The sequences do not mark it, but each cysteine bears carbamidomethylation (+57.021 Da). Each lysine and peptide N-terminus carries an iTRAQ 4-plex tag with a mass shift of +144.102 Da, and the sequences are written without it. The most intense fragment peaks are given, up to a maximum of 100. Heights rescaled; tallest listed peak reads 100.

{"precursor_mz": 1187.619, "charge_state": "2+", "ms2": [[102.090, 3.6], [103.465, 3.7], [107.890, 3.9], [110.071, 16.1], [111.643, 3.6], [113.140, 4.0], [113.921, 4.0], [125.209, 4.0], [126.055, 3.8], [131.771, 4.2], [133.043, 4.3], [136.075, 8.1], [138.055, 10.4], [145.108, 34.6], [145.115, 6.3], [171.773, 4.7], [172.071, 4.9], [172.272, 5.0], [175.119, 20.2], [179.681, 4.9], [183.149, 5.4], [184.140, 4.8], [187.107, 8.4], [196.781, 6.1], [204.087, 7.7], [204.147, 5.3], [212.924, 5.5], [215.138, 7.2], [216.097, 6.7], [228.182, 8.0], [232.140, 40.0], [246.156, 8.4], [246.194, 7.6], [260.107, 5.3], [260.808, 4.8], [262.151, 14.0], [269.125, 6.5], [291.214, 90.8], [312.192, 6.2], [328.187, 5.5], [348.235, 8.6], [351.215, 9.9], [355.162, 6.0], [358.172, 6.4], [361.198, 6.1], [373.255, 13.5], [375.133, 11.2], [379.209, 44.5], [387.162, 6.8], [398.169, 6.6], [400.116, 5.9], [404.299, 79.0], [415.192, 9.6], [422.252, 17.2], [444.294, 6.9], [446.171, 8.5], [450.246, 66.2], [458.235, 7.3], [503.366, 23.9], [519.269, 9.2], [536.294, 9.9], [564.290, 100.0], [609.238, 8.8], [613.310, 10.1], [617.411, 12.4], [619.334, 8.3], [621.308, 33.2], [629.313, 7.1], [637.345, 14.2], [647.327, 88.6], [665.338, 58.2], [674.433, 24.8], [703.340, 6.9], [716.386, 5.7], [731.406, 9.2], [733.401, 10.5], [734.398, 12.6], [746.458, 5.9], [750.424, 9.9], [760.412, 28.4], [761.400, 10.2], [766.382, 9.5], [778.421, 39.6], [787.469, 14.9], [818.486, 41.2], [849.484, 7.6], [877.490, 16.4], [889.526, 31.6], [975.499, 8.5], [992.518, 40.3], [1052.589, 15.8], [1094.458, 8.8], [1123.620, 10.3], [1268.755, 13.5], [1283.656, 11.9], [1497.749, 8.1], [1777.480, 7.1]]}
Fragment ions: 291.214 [y1]; 404.299 [y2]; 503.366 [y3]; 617.411 [y4]; 674.433 [y5]; 818.486 [y7]; 889.526 [y8]; 1052.589 [y9]; 1123.620 [y10]; 1283.656 [y11]; 1497.749 [y13]; 232.140 [b1]; 379.209 [b2]; 450.246 [b3]; 564.290 [b4]; 665.338 [b5]; 778.421 [b6]; 877.490 [b7]; 992.518 [b8]; 361.198 [b2-H2O]; 647.327 [b5-H2O]; 760.412 [b6-H2O]; 761.400 [b6-NH3]; 975.499 [b8-NH3]; 204.147 [a1]; 351.215 [a2]; 422.252 [a3]; 536.294 [a4]; 637.345 [a5]; 750.424 [a6]; 172.071 [int(GN)]; 215.138 [int(TL)]; 216.097 [int(NT)]; 260.107 [int(VC)]; 328.187 [int(LVD)]; 358.172 [int(SGNV)]; 375.133 [int(DVC)]; 446.171 [int(DVCA)]; 133.043 [Imm-C(cam)]; 136.075 [Imm-Y]; 145.108 [cleaved tag]
Best match: SFANTLVDVCAYAGSGNVLK
Reliability: 99%
PTMs: only the fixed ones
Explained intensity: 70%
Bonds covered: 18 of 19
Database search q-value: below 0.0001
Protein's organism: Mus musculus
Observed mass: 2373.223 Da

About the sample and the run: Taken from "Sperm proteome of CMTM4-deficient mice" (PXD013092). The sample material stems from Mus musculus. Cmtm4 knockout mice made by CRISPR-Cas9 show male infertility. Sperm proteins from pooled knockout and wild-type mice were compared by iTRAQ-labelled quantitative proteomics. Conditions of this sample: material: sperm; itraq mix: Cmtm4 knockout and wild type. Enzyme used for proteolysis: trypsin. Instrument | Q Exactive.